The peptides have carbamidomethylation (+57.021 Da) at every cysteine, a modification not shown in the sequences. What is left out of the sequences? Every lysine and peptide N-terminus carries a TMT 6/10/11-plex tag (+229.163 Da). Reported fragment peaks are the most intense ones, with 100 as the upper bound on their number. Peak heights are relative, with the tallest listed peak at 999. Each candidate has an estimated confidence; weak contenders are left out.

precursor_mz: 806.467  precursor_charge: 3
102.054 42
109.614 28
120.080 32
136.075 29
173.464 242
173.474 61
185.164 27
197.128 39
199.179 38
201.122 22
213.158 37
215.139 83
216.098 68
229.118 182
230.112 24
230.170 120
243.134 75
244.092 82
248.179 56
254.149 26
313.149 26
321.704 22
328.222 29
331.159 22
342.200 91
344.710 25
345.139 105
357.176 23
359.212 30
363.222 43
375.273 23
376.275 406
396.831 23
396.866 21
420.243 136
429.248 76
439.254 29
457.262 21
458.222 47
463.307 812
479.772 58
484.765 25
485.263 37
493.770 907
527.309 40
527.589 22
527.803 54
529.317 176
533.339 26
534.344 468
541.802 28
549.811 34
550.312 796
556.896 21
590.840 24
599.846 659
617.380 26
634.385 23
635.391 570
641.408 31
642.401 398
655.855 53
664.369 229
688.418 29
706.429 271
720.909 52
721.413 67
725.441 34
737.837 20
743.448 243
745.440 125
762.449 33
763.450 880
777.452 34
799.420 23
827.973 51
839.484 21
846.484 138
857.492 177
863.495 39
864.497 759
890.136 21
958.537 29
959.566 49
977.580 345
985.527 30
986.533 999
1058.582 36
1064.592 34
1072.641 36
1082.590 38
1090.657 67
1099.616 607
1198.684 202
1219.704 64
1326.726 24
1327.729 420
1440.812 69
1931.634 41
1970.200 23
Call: Q(+0.98)AVITNELVEIITGATASK (very strong, 99%)
PTMs: deamidation on Q1
Calculated monoisotopic mass: 2416.3831 Da
Explained intensity: 68%
Protein: ATP synthase subunit gamma (CTHT_0057740, G0SCM3)
Location: 278-296
Protein's organism: Chaetomium thermophilum
Peak labels: 376.275 (y1), 463.307 (y2), 534.344 (y3), 635.391 (y4), 706.429 (y5), 763.450 (y6), 864.497 (y7), 977.580 (y8), 1090.657 (y9), 1219.704 (y10), 359.212 (b1), 529.317 (b3), 642.401 (b4), 743.448 (b5), 857.492 (b6), 986.533 (b7), 1099.616 (b8), 1198.684 (b9), 1327.729 (b10), 1440.812 (b11), 617.380 (y4-H2O), 688.418 (y5-H2O), 344.710 (y5-H2O^2), 745.440 (y6-H2O), 846.484 (y7-H2O), 959.566 (y8-H2O), 725.441 (b5-H2O), 839.484 (b6-H2O), 1082.590 (b8-NH3), 958.537 (a7), 185.164 (int. VI-CO), 197.128 (int. IT-H2O), 201.122 (int. VE-CO), 213.158 (int. VI), 215.139 (int. IT), 216.098 (int. TN), 229.118 (int. VE), 230.112 (int. TGA), 243.134 (int. EL), 244.092 (int. NE), 328.222 (int. IIT), 331.159 (int. TGAT), 342.200 (int. ELV), 345.139 (int. TNE), 357.176 (int. NEL), 457.262 (int. EIIT), 458.222 (int. ITNE), 102.054 (Imm-E), 230.170 (whole tag)

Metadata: This sample is of Thermochaetoides thermophila origin. Conditions of this sample: strain: CGMCC 3.17990; material: mycelium; medium: CCM medium; time: 3 days growth; temperature: 30, 50 and 55 °C mixed in one TMT set; fraction: 9. Proteolysis was carried out with trypsin. The instrument in this experiment was Q Exactive Plus; ions were fragmented by HCD.